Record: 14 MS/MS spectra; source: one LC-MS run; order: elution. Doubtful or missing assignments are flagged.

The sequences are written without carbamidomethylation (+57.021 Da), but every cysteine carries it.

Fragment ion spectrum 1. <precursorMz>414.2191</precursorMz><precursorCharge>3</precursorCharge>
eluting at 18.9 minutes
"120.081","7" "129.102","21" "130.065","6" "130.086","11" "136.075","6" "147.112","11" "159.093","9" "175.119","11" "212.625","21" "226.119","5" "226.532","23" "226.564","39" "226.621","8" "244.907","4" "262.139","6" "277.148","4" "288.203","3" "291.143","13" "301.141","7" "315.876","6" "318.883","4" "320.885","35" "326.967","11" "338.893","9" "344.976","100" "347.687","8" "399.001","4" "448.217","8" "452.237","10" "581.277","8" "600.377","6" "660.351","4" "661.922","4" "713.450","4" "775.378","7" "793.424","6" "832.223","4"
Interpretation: ARSHELVWDK
Confidence: very high
Backbone bonds with an ion: 6 of 9; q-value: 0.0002; Source protein: UTP--glucose-1-phosphate uridylyltransferase (FOMPIDRAFT_1160135, S8EHB2); Residues: 76-85; Measured neutral mass: 1239.635 Da; Order not shown by the fragments: A1-H4
Ions assigned: y1-H2O 129.102, y1-NH3 130.086, y1 147.112, imm. W 159.093, b4^2 226.621, y2 262.139, b5^2 291.143, b6^2 347.687, y3 448.217, b4 452.237, b5 581.277, b7 793.424

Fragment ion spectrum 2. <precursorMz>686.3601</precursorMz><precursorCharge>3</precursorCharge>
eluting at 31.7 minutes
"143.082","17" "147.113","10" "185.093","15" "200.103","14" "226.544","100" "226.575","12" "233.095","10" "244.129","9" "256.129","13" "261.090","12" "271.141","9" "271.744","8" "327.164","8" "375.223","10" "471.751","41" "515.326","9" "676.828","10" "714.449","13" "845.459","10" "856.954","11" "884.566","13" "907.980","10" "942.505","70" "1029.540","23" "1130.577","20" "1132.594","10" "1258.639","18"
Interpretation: AATTAAQALQTSPGGGEEKLR
Confidence: high
Backbone bonds with an ion: 8 of 20; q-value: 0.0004; Source protein: BAR domain-containing protein (FOMPIDRAFT_1026260, S8EXK5); Residues: 138-158; Measured neutral mass: 2056.058 Da; Order not shown by the fragments: A5-L9, G14-R21
Ions assigned: b2 143.082, internal SP 185.093, internal AQ 200.103, b3 244.129, internal AAQ 271.141, b4-H2O 327.164, y9^2 471.751, y8 845.459, y17^2 856.954, y9 942.505, y10 1029.540, y11 1130.577, y12 1258.639

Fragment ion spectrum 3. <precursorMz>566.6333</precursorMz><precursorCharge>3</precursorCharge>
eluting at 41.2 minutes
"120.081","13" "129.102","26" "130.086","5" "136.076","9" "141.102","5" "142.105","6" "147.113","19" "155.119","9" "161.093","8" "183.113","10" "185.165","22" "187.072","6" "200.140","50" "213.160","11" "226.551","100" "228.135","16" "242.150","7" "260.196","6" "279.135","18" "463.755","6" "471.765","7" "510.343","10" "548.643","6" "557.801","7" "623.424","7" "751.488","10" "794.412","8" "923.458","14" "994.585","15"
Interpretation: NLTSGGSSGGEGALIHLK
Confidence: high
Backbone bonds with an ion: 7 of 17; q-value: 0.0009; Source protein: Amidase domain-containing protein (FOMPIDRAFT_1045800, S8FTI5); Residues: 200-217; Measured neutral mass: 1696.878 Da; Order not shown by the fragments: N1-L2, T3-S8, G9-E11, G12-A13, I15-H16
Ions assigned: y1-H2O 129.102, y1-NH3 130.086, y1 147.113, a2 200.140, b2 228.135, internal GAL 242.150, y2 260.196, y4 510.343, y5 623.424, y7 751.488, y10 994.585

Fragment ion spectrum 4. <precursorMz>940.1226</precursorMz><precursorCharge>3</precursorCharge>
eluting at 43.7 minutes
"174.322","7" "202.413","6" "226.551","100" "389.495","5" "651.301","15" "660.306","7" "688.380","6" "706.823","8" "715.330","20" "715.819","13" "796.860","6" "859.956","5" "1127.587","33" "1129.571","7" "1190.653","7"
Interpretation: HAVIHDQENEQQYVPLNDLGSGQAR
Confidence: low
Measured neutral mass: 2817.346 Da
Ions assigned: b11^2 651.301, y7 688.380, b12-NH3^2 706.823, b12^2 715.330, b13^2 796.860, y11 1127.587

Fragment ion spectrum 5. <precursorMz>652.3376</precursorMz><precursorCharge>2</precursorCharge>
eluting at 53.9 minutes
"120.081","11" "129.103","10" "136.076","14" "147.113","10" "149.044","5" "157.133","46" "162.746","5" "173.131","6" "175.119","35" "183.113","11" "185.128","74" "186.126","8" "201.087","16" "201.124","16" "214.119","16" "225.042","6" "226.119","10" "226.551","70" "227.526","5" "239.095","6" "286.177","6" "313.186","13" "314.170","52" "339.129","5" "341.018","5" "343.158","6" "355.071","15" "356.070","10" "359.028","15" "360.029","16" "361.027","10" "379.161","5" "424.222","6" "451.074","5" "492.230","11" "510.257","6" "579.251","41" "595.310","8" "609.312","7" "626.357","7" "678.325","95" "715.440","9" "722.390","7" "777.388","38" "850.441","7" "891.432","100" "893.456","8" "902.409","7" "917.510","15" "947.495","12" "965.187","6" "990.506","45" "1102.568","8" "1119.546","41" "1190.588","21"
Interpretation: IAEVNVVSAMDR
Confidence: very high
Backbone bonds with an ion: 9 of 11; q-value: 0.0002; Source protein: Carbonic anhydrase (FOMPIDRAFT_1125160, S8E6G8); Residues: 146-157; Measured neutral mass: 1302.661 Da; Order not shown by the fragments: A9-D11
Ions assigned: a2 157.133, y1 175.119, b2 185.128, internal AE 201.087, internal VN 214.119, a3 286.177, internal VNV 313.186, b3 314.170, internal EVN 343.158, y4 492.230, b5-NH3 510.257, y5 579.251, b6 626.357, y6 678.325, y7 777.388, y8 891.432, y9 990.506, y10 1119.546, y11 1190.588

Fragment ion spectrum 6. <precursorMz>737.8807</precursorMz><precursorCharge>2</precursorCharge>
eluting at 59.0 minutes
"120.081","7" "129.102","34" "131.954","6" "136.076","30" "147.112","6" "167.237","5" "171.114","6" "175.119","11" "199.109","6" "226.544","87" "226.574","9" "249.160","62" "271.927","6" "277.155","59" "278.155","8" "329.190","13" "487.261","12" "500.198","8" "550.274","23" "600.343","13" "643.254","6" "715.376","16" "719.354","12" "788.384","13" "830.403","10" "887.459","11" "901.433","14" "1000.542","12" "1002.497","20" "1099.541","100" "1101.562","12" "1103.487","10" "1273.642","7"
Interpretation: LYVPTADDIGTPGR
Confidence: very high
Backbone bonds with an ion: 10 of 13; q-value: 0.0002; Measured neutral mass: 1473.747 Da; Order not shown by the fragments: L1-Y2, G10-T11, P12-G13
Ions assigned: imm. Y 136.076, internal IG 171.114, y1 175.119, internal PT 199.109, a2 249.160, b2 277.155, y3 329.190, y5 487.261, internal PTADD 500.198, y11^2 550.274, y6 600.343, y7 715.376, y8 830.403, y9 901.433, y10 1002.497, y11 1099.541

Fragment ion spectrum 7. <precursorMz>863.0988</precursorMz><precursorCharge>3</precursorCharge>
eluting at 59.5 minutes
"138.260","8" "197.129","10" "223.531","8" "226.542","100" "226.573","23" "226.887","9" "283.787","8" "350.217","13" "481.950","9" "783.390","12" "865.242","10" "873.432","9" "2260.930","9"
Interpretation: VIHDNFGIAEGLM[Oxidation]STIHSTTATQK
Confidence: low
Measured neutral mass: 2586.275 Da
Ions assigned: b3 350.217, b7 783.390, y8 873.432

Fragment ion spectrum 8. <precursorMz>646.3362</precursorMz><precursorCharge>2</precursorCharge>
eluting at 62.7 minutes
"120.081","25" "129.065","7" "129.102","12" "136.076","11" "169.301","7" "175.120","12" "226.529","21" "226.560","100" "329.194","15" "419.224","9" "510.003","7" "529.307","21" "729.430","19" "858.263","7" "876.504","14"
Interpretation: EGQTFSISIPGR
Confidence: high
Backbone bonds with an ion: 5 of 11; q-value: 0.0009; Measured neutral mass: 1290.658 Da; Order not shown by the fragments: E1-T4, S6-I7, S8-I9, P10-G11
Ions assigned: imm. F 120.081, y1 175.120, y3 329.194, y5 529.307, y7 729.430, y8 876.504

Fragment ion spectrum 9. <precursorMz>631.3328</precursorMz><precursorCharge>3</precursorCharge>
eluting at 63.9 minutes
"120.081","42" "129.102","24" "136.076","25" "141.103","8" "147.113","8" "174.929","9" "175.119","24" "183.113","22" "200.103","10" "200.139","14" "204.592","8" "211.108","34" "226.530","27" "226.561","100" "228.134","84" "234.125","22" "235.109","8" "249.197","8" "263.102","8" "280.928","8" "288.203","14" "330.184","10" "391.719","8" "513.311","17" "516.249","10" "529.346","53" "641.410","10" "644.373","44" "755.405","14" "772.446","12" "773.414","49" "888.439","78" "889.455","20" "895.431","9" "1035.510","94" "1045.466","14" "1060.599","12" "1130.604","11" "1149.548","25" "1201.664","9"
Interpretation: INYTAQAATWMKPLQR
Confidence: high
Backbone bonds with an ion: 7 of 15; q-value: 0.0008; Source protein: NodB homology domain-containing protein (FOMPIDRAFT_137494, S8E794); Residues: 169-184; Measured neutral mass: 1890.977 Da; Order not shown by the fragments: I1-N2, Y3-Q6, A8-W10, P13-Q15
Ions assigned: imm. Y 136.076, y1 175.119, a2 200.139, b2-NH3 211.108, b2 228.134, y4 513.311, y5 641.410, y6 772.446, y9 1130.604, y10 1201.664

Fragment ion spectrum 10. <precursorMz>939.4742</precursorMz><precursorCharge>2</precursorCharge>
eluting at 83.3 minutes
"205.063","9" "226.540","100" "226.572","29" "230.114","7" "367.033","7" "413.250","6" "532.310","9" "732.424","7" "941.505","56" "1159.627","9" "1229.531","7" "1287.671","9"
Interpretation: M[Oxidation]GSWLQGQLESLGVQTK
Confidence: high
Backbone bonds with an ion: 5 of 16; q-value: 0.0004; Source protein: Peptidase M20 dimerisation domain-containing protein (FOMPIDRAFT_1021435, S8EL29); Residues: 44-60; Measured neutral mass: 1876.934 Da; Order not shown by the fragments: M1-G2, S3-L5, G7-E10, S11-L12, G13-K17
Ions assigned: b2 205.063, y5 532.310, y7 732.424, y11 1159.627, y12 1287.671

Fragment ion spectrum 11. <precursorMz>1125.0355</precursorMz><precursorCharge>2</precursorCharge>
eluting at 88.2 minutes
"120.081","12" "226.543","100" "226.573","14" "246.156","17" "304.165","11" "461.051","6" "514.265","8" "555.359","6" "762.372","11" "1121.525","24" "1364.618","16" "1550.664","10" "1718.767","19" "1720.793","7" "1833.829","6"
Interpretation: VGFLNPAWNEPFDSNTVDAR
Confidence: high
Backbone bonds with an ion: 7 of 19; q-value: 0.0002; Source protein: Metal-dependent protein hydrolase (FOMPIDRAFT_1021967, S8EGS1); Residues: 173-192; Measured neutral mass: 2248.056 Da; Order not shown by the fragments: V1-F3, L4-N5, P6-A7, N9-E10, P11-D13, S14-D18, A19-R20
Ions assigned: imm. F 120.081, y2 246.156, b3 304.165, b5-NH3 514.265, y7 762.372, y10 1121.525, y12 1364.618, y13 1550.664, y15 1718.767

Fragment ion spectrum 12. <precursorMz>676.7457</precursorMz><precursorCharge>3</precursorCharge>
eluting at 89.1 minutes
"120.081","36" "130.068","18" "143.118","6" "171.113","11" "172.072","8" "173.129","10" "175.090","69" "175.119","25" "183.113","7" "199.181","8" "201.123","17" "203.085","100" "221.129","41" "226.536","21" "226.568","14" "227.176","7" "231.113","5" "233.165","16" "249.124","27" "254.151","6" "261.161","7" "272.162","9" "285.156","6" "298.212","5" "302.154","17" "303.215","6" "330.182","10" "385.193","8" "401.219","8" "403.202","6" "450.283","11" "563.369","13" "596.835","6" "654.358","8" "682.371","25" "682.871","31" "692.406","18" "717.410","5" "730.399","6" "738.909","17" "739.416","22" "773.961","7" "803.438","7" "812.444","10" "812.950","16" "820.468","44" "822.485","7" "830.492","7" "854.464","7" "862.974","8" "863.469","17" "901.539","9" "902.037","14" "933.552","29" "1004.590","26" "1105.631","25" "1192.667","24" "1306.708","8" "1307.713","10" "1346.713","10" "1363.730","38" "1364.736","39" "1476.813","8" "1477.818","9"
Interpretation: LLAAIIATRPELLTTLYR
Confidence: high
Backbone bonds with an ion: 7 of 17; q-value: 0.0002; Source protein: TATA-binding protein interacting (TIP20) domain-containing protein (FOMPIDRAFT_1061571, S8FI96); Residues: 355-372; Measured neutral mass: 2027.215 Da; Order not shown by the fragments: A7-R9, P10-Y17
Ions assigned: y1 175.119, a2 199.181, b2 227.176, b3 298.212, y12^2 717.410, y13^2 773.961, y14^2 830.492, y16^2 901.539, y16^2+i 902.037, y9 1105.631
Probable co-eluting peptide: MAVTFLGNSTAIQELFKR (3+, m/z 676.03): b2 203.085, b3 302.154, y2 303.215, b4 403.202, y3 450.283, y4 563.369, y5 692.406, y6 820.468, y7 933.552, y8 1004.590, y10 1192.667, y11 1306.708, y12 1363.730, y13 1476.813

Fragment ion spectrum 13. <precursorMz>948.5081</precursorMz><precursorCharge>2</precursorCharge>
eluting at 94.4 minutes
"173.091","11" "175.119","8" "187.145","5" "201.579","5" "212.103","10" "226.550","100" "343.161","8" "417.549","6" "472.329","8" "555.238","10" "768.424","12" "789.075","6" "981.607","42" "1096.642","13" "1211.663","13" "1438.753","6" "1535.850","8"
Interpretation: TATSPNLDDPALLDALIR
Confidence: high
Backbone bonds with an ion: 7 of 17; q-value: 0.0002; Source protein: Nuclear protein localization protein 4 (FOMPIDRAFT_1028149, S8G259); Residues: 559-576; Measured neutral mass: 1895.002 Da; Order not shown by the fragments: T1-A2, T3-S4, P5-L7, P10-D14, A15-I17
Ions assigned: b2 173.091, y1 175.119, internal PN 212.103, b4-H2O 343.161, y4 472.329, b6-NH3 555.238, y14^2 768.424, y9 981.607, y10 1096.642, y11 1211.663, y14 1535.850

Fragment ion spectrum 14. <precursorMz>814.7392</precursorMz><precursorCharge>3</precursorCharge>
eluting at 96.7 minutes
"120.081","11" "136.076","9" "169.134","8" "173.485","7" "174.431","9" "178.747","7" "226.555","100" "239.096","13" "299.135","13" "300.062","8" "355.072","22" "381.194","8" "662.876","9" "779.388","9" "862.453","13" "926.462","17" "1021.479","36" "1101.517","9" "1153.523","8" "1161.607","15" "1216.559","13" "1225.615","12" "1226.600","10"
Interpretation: FRPAYQGSNPVADIFSM[Oxidation]WALR
Confidence: low
Measured neutral mass: 2441.196 Da
Ions assigned: imm. F 120.081, imm. Y 136.076, internal SNP 299.135, y6-H2O^2 381.194, y6 779.388, y7-CH4SO 862.453, y7 926.462, b9 1021.479, b10-NH3 1101.517, y10-CH4SO 1161.607, y10 1225.615

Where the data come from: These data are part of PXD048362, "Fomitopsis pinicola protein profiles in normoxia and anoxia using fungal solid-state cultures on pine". The sample analysed here came from Fomitopsis pinicola. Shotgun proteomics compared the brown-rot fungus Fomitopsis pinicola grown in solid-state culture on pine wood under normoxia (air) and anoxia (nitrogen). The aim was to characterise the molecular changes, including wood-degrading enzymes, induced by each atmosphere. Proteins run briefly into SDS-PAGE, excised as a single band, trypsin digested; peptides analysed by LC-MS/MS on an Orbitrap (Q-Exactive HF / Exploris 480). Cleavage enzyme: trypsin. Acquired on Orbitrap Exploris 480.